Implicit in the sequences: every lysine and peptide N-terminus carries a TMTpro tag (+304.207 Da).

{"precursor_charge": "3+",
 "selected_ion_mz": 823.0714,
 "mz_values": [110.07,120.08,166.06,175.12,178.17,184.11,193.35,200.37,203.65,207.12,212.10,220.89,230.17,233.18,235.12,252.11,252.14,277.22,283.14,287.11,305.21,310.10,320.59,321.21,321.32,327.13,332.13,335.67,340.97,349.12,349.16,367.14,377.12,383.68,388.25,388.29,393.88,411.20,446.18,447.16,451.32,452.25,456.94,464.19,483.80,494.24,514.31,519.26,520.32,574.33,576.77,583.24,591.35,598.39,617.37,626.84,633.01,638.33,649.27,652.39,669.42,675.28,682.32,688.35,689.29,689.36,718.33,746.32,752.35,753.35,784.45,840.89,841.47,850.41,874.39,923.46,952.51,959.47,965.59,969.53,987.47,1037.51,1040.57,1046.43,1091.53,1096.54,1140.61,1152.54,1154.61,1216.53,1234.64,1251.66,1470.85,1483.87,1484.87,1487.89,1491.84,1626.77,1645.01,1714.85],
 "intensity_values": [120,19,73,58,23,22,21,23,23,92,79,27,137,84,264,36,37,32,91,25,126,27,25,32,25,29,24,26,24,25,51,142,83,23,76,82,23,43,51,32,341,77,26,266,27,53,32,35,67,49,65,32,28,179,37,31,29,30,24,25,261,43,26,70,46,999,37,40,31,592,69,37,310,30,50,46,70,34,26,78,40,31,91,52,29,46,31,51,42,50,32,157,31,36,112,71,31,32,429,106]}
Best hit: M[Oxidation]WDPHNDPNAQGDAFK [secure, 99%]
Monoisotopic mass: 2466.1883 Da
Explained intensity: 59%
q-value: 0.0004
Protein: U1 small nuclear ribonucleoprotein 70 kDa (Snrnp70, Q62376)
Residues: 88-103
Measured neutral mass: 2466.192 Da
Matched peaks: 451.32: y1; 598.39: y2; 669.42: y3; 784.45: y4; 841.47: y5; 969.53: y6; 1040.57: y7; 1154.61: y8; 1251.66: y9; 1714.85: y13; 452.25: b1; 638.33: b2; 753.35: b3; 850.41: b4; 987.47: b5; 494.24: b5^2; 1216.53: b7; 952.51: y6-17; 1234.64: y9-17; 574.33: b2-64; 689.36: b3-64; 923.46: b5-64; 1037.51: b6-64; 1152.54: b7-64; 959.47: a5; 283.14: internal-PNA; 327.13: internal-NDP; 349.16: internal-PHN; 367.14: internal-HND; 411.20: internal-PNAQ; 464.19: internal-DPHN; 583.24: internal-PNAQGD; 675.28: internal-PHNDPN; 110.07: imm H; 120.08: imm F; 305.21: cleaved tag

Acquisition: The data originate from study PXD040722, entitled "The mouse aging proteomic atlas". The sample material stems from Mus musculus. Recorded for this sample: strain: C57BL/6J; genotype: wild type; mixed in run: ages 6, 15, 24 and 30 months. Proteolytic enzyme: trypsin. MS used: Orbitrap Fusion Lumos.